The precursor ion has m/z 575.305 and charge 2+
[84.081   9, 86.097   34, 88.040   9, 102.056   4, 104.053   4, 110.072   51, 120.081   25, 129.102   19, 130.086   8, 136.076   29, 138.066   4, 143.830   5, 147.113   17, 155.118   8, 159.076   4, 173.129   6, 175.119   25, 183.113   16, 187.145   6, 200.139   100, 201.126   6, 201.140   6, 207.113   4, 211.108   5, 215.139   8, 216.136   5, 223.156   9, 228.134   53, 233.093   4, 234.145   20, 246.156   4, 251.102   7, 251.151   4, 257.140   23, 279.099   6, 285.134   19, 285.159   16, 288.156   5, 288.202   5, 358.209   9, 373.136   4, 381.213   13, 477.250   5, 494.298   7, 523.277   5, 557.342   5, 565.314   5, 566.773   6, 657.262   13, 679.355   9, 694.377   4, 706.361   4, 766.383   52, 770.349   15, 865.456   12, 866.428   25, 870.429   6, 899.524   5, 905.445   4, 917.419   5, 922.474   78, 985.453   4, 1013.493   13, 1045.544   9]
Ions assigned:
* 86.10 = immonium L/I
* 136.08 = immonium Y
* 175.12 = y1+
* 200.14 = a2+
* 211.11 = b2-NH3+
* 228.13 = b2+
* 285.16 = b3+
* 288.20 = y2+
* 565.31 = y4+
* 679.36 = y5+
* 766.38 = y6+
* 865.46 = y7+
* 905.45 = y8-NH3+
* 922.47 = y8+
Ranked matches:
1. NLGVSNYNIR - 98%
Molecular formula: C49H80N16O16
Share of listed intensity explained: 47%
Cleavages seen: 7 of 9
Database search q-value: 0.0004
Precursor neutral mass: 1148.595 Da
Residues whose order the peaks leave open: N1-L2, Y7-N8

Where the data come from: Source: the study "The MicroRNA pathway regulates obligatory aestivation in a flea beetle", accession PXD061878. Taxon: Psylliodes chrysocephalus. Sample details: material: whole body, adult females (pool of 4). Protein cleavage by trypsin. Acquisition: HCD on Q Exactive.